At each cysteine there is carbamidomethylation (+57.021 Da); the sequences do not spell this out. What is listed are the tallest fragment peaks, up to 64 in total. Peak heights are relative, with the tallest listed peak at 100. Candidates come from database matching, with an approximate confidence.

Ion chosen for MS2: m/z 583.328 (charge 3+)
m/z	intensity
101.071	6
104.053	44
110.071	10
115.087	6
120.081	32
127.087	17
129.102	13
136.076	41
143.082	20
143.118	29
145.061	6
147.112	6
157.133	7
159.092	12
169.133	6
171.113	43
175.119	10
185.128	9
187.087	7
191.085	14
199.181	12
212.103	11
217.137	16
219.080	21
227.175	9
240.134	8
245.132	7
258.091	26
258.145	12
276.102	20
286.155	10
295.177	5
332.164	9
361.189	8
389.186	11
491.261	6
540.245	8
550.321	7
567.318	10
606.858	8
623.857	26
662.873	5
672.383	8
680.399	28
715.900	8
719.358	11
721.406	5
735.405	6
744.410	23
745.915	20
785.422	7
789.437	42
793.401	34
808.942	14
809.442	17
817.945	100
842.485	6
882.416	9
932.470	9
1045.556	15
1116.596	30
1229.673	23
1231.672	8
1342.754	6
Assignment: LGSMILALRPRPNYF
Conf.: firm
Not ruled out: n/a
Chemical formula: C81H130N22O19S
Calculated mass: 1746.9603 Da
Explained intensity: 76%
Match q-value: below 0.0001
Stretches of unproven order: A7-R9, P10-R11, P12-F15
Peaks accounted for: immonium M (104.053); immonium F (120.081); immonium Y (136.076); a2 (143.118); int(GS) (145.061); int(LA-CO) (157.133); b2 (171.113); int(LA) (185.128); int(SM-CO) (191.085); int(IL-CO) (199.181); int(PN) (212.103); int(MI-CO) (217.137); int(SM) (219.080); int(IL) (227.175); b3-H2O (240.134); int(MI) (245.132); int(GSM-H2O) (258.091); b3 (258.145); int(GSM) (276.102); int(SMI) (332.164); a4 (361.189); b4 (389.186); y4 (540.245); y9^2+ (567.318); y10^2+ (623.857); y11^2+ (680.399); y12^2+ (745.915); y13^2+ (789.437); y6 (793.401); y14-H2O^2+ (808.942); y14-NH3^2+ (809.442); y14^2+ (817.945); y7-NH3 (932.470); y8-NH3 (1045.556); y9-NH3 (1116.596); y10-NH3 (1229.673); y11-NH3 (1342.754)

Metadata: Biological source: Mus musculus. The study asks which hippocampal proteins change during kainate-induced epileptogenesis in mice, and how two putative antiepileptogenic drugs (PSD95BP and the iNOS inhibitor 1400W) modify these changes. Mice received kainic acid or water (control), then PSD95BP, 1400W or vehicle, with n=4 per group. Hippocampi were collected 7 days after status epilepticus for label-free proteomics. The sample: strain: C57BL/6J; material: hippocampus; time: 7 days after status epilepticus induction. Protein digestion was performed with trypsin. The instrument in this experiment was Q Exactive.